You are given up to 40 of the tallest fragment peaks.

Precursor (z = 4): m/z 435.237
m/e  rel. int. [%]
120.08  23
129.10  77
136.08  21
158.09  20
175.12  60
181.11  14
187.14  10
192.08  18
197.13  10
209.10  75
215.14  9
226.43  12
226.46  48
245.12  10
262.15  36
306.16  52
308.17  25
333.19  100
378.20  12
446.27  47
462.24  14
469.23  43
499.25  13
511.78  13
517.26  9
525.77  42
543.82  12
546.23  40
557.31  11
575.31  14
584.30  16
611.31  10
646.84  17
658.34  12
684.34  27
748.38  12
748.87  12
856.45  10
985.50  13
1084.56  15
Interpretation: AHVENTERLIEIASR
Est. probability: 99%
Alternatives: nothing close
Modified residues: none
Monoisotopic mass: 1736.9169 Da
Intensity explained: 52%
Cleavages seen: 10 of 14
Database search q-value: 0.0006
From protein: Laminin subunit gamma-1 (LAMC1, P11047)
Location: 1136-1150
Protein's organism: Homo sapiens
Residues the ladder does not order: A1-H2, E4-T6, E7-R8
Peaks accounted for: 158.09 = y1-NH3; 175.12 = y1; 181.11 = a2; 209.10 = b2; 245.12 = y2-NH3; 262.15 = y2; 308.17 = b3; 333.19 = y3; 446.27 = y4; 469.23 = b8++; 517.26 = b9-NH3++; 525.77 = b9++; 543.82 = y9++; 557.31 = y5-H2O; 575.31 = y5; 646.84 = b11++

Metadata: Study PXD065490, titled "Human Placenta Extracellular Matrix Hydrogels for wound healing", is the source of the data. The sample was taken from Homo sapiens. The sample: material: decellularized placental extracellular matrix. Proteolysis was carried out with trypsin. Which instrument? Orbitrap Exploris 480.